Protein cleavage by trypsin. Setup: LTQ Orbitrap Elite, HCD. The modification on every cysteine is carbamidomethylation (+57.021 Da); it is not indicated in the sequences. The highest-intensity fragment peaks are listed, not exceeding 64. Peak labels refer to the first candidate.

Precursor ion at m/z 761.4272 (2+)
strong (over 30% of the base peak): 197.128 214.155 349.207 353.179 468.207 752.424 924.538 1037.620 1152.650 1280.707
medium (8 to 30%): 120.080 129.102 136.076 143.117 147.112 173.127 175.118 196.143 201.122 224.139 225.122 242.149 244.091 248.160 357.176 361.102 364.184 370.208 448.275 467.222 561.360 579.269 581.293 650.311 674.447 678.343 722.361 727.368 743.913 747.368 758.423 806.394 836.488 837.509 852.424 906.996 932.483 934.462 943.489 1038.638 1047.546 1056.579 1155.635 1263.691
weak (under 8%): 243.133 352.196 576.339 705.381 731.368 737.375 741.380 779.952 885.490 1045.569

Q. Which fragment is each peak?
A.
  924.538 y(8)
  752.424 p-H2O++
  468.207 b(4)-NH3
  1152.650 y(10)
  1280.707 y(11)
  214.155 a(2)
  349.207 y(3)
  1037.620 y(9)
  353.179 b(3)-NH3
  242.149 b(2)
  448.275 y(4)
  837.509 y(7)
  561.360 y(5)
  244.091 internal QD
  224.139 b(2)-H2O
  1056.579 b(9)-H2O
  674.447 y(6)
  943.489 b(8)-H2O
  467.222 b(4)-H2O
  225.122 b(2)-NH3
  248.160 y(2)
  136.076 imm(Y)
  1263.691 y(11)-NH3
  129.102 y(1)-H2O
  581.293 b(5)-NH3
  147.112 y(1)
  370.208 b(3)
  364.184 internal ISY
  357.176 internal LQD
  201.122 internal IS
  173.127 internal IS-CO
  1155.635 b(10)-H2O
  352.196 b(3)-H2O

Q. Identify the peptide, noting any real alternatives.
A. QLQDISYLLVTTK
Estimated probability: 0.99